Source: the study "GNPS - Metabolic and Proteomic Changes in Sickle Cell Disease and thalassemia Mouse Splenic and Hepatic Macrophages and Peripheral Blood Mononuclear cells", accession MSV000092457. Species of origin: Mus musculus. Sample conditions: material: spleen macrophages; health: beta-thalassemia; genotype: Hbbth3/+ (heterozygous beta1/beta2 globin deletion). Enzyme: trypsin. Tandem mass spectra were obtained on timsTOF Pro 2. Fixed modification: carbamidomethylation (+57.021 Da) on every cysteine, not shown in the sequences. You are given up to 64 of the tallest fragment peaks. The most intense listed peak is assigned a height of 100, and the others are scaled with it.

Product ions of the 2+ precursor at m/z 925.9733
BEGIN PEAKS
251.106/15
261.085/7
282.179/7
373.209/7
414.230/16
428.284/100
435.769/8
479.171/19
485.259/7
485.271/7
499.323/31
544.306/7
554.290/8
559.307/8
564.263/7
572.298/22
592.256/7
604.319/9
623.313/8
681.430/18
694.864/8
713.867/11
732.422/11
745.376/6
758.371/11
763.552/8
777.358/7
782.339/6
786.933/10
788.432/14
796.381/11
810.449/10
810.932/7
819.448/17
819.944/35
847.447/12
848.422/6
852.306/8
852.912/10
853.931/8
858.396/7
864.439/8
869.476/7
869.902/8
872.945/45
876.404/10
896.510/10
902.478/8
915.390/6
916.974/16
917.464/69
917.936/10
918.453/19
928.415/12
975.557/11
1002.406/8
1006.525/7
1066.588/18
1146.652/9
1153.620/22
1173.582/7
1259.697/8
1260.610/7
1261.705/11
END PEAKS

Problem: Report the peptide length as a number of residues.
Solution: A total of 16 residues.

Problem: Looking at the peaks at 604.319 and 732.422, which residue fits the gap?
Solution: Gap of 128.103 observed, consistent with residue mass 128.095 for lysine (K).

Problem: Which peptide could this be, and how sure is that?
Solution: DYEALNGLKDKNTELK, confident, 99%

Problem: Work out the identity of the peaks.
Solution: 251.11 = a2, 261.09 = b2-H2O, 414.23 = int(GLKD), 479.17 = b4, 564.26 = a5, 592.26 = b5, 604.32 = y5, 732.42 = y6, 786.93 = y14(2+), 796.38 = b14(2+), 847.45 = y7, 852.91 = b15(2+), 858.40 = b8-H2O, 876.40 = b8, 916.97 = prec-H2O(2+), 917.46 = prec-NH3(2+), 975.56 = y8, 1259.70 = y11

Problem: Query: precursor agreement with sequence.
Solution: Theory gives m/z 925.9784; the error is then -5.5 ppm.

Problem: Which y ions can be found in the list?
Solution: y5, y6, y7, y8, y11 and y14.

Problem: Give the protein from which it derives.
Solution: Chitinase-like protein 3 (Chil3, O35744), residues 76 to 91.